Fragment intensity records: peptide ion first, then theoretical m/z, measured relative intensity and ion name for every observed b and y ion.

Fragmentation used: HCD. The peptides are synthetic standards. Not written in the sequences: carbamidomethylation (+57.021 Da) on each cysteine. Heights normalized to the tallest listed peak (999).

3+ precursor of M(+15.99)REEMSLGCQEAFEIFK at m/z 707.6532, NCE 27
147.113	853	y1+
294.181	639	y2+
347.138	178	b5++
390.654	357	b6++
407.265	243	y3+
447.196	237	b7++
475.707	254	b8++
536.308	340	y4+
586.276	152	y9++
683.376	940	y5+
684.273	281	b11++
693.269	187	b5+
719.792	177	b12++
754.413	874	y6+
780.302	889	b6+
883.456	977	y7+
893.386	999	b7+
914.389	166	b15++
950.407	911	b8+
1011.515	677	y8+
1110.438	313	b9+
1228.567	639	y10+

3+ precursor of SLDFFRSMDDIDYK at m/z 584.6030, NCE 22
147.113	5	y1+
201.123	164	b2+
310.176	63	y2+
316.150	65	b3+
383.698	5	b6++
538.287	9	y4+
571.761	13	y9++
645.295	90	y10++
653.314	7	y5+
718.829	151	y11++
721.816	7	b12++
768.341	35	y6+
776.343	999	y12++
832.885	19	y13++
853.420	5	b7+
899.382	6	y7+

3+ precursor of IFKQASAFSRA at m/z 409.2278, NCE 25
240.632	74	y4++
246.156	14	y2+
261.160	59	b2+
294.679	26	b5++
319.666	10	y6++
333.188	243	y3+
338.195	30	b6++
419.214	17	y8++
480.257	625	y4+
483.262	504	y9++
517.313	30	b4+
551.294	421	y5+
556.796	999	y10++
588.350	38	b5+
638.326	260	y6+
675.382	52	b6+
709.363	268	y7+
746.420	37	b7+
837.421	453	y8+

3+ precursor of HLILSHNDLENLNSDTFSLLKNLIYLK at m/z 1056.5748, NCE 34
147.113	302	y1+
251.150	999	b2+
260.197	333	y2+
351.208	75	b6++
364.234	353	b3+
423.260	401	y3+
465.743	336	b8++
477.318	184	b4+
522.285	186	b9++
536.344	109	y4+
564.350	69	b5+
586.807	365	b10++
643.828	648	b11++
649.428	76	y5+
700.370	125	b12++
701.409	81	b6+
726.945	76	y12++
757.392	88	b13++
763.471	231	y6+
827.974	53	y14++
891.566	138	y7+
908.945	79	b16++
930.479	177	b8+
1004.650	128	y8+
1025.995	78	b18++
1043.563	143	b9+
1172.606	138	b10+
1204.766	149	y10+
1286.649	123	b11+
1399.733	113	b12+
1513.776	65	b13+

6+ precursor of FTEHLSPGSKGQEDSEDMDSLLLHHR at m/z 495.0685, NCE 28
175.119	72	y1+
225.122	20	y3++
312.178	81	y2+
330.854	15	y8+++
338.206	75	y5++
358.174	28	b6++
394.748	81	y6++
438.264	206	y7++
449.237	111	y3+
495.778	999	y8++
505.235	22	b14+++
534.246	27	b15+++
561.298	65	y9++
562.321	135	y4+
618.811	69	y10++
628.309	40	b5+
635.315	21	b12++
675.405	82	y5+
699.836	42	b13++
715.341	92	b6+
757.350	107	b14++
800.866	55	b15++
865.387	27	b16++
922.900	24	b17++

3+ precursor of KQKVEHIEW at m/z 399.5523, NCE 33
205.097	999	y1+
257.161	135	b2+
334.140	33	y2+
375.716	758	b6++
385.256	30	b3+
432.259	430	b7++
496.780	185	b8++
613.367	81	b5+
750.426	564	b6+

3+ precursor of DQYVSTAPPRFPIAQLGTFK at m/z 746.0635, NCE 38
147.113	245	y1+
244.093	999	b2+
294.181	210	y2+
395.229	78	y3+
407.156	222	b3+
452.250	142	y4+
506.225	21	b4+
565.334	100	y5+
687.898	30	y12++
693.393	23	y6+
736.425	145	y13++
764.430	62	y7+
771.943	26	y14++
822.467	47	y15++
865.983	127	y16++
915.517	26	y17++
974.567	31	y9+
997.049	25	y18++
1471.842	56	y13+

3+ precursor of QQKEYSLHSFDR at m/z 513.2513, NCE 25
175.119	312	y1+
257.124	142	b2+
331.156	872	y5++
387.698	169	y6++
431.214	191	y7++
437.214	184	y3+
524.246	999	y4+
577.267	409	y9++
641.315	697	y10++
661.305	540	y5+
861.421	120	y7+

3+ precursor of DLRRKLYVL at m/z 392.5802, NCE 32
132.102	696	y1+
231.170	50	y2+
271.164	19	b4++
335.211	199	b5++
385.219	21	b3+
391.753	286	b6++
396.261	73	y6++
473.285	999	b7++
507.318	28	y4+
522.819	321	b8++
541.320	42	b4+
669.415	20	b5+
782.500	50	b6+
945.563	54	b7+